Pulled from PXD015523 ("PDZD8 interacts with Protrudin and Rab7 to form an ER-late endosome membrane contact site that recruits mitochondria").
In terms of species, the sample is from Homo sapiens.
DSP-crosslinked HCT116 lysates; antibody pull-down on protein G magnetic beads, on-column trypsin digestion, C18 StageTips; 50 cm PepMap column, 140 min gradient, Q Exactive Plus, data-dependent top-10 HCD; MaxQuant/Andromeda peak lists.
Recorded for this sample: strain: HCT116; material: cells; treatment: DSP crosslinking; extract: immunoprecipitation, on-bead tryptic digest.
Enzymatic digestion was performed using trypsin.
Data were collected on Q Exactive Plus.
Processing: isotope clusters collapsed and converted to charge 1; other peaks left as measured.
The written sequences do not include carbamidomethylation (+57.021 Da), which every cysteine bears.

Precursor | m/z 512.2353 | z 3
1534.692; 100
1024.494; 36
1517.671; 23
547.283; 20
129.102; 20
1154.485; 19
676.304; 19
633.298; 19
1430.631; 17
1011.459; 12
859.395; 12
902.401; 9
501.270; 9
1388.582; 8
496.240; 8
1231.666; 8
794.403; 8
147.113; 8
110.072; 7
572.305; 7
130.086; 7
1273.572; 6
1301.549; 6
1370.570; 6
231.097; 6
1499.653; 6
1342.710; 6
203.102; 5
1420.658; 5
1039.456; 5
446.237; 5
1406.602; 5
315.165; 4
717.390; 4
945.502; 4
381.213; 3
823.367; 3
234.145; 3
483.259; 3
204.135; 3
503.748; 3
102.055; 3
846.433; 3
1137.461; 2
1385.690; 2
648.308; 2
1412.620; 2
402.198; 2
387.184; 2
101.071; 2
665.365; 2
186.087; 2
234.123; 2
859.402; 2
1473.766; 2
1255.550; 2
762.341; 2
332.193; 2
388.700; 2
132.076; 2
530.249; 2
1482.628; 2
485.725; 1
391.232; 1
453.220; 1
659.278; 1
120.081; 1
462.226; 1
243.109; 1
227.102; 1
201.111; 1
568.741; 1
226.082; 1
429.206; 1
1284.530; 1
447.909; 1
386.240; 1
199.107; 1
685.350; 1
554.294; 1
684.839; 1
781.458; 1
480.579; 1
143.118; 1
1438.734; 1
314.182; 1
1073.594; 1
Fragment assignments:
102.055  immonium E
110.072  immonium H
120.081  immonium F
129.102  y1-18
130.086  y1-17
147.113  y1
234.123  a2
234.145  y2
381.213  y3
387.184  b6^2+
496.240  y4
568.741  b9-18^2+
633.298  y5
648.308  a5
659.278  b5-17
676.304  b5
762.341  y6
859.395  y7
902.401  b7
1011.459  a8
1039.456  b8
1137.461  b9-17
1154.485  b9
1273.572  y10
1284.530  b10-17
1301.549  b10
1370.570  b11-18
1388.582  b11
1420.658  y11
1534.692  prec
Proposed peptide: NFREEPEHDFSK (prob. 0.99)
Modifications: none; Chemical formula: C67H95N19O23; Calculated monoisotopic mass: 1533.6848 Da; Error: -0.5 ppm; Intensity explained: 56%; Cleavages seen: 9 of 11; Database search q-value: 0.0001; Protein: Transforming acidic coiled-coil-containing protein 1 (TACC1, O75410); Protein positions: 134-145; Taxon: Homo sapiens; Order taken from the database: R3-E5